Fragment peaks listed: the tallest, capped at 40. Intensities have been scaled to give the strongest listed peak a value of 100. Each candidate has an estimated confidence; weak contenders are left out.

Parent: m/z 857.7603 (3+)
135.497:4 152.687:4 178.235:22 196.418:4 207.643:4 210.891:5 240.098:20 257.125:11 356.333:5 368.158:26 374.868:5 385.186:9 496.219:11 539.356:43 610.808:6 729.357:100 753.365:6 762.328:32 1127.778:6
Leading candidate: [Gln->pyro-Glu]-QQQQQQQQQQQQQQQQPPVVK, 0.60
Peak assignments:
  240.098 b2
  368.158 b3
  385.186 int. QQQ
  496.219 b4
  539.356 y5

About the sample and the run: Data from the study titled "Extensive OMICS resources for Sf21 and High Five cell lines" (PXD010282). The study's record names Spodoptera frugiperda and Trichoplusia ni. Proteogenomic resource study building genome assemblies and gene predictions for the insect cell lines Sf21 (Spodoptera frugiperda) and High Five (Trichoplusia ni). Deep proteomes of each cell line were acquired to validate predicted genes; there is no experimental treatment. Sample details: strain: High Five; material: cells; extract: tryptic peptides, high pH reversed-phase prefractionated; method: MaxQuant Andromeda peak list, HCD FTMS. The proteins had been digested by trypsin. Multiply charged fragments may be listed at their singly charged m/z, since the data were charge-deconvoluted.